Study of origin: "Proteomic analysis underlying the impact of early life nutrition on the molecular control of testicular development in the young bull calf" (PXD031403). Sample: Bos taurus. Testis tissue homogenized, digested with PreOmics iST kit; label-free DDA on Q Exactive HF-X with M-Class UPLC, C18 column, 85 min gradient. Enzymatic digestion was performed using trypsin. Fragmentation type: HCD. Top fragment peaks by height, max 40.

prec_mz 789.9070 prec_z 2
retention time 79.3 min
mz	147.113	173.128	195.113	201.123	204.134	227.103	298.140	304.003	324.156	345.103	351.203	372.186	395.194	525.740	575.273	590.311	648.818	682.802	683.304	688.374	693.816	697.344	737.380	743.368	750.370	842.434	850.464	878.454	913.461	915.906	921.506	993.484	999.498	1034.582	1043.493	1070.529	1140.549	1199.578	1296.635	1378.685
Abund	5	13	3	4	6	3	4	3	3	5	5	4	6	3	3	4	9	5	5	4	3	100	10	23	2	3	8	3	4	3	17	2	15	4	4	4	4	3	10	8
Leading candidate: SIN(+0.98)DNIAIFTDVQK, moderate or SINDN(+0.98)IAIFTDVQK, very weak
Localization is not certain.
Taxon: Bos taurus
Precursor neutral mass: 1577.799 Da
Annotated peaks for the first candidate:
147.113 y1
590.311 y5
737.380 y6
850.464 y7
921.506 y8
1034.582 y9
1378.685 y12
201.123 b2
842.434 b8
298.140 b3-H2O
173.128 a2
345.103 internal N(+0.98)DN
Apparently also in the isolation window: IAPPEAPVTGYMFGK (2+), giving y2 204.134, y3 351.203, y9 999.498, y10 1070.529, y11 1199.578, y12 1296.635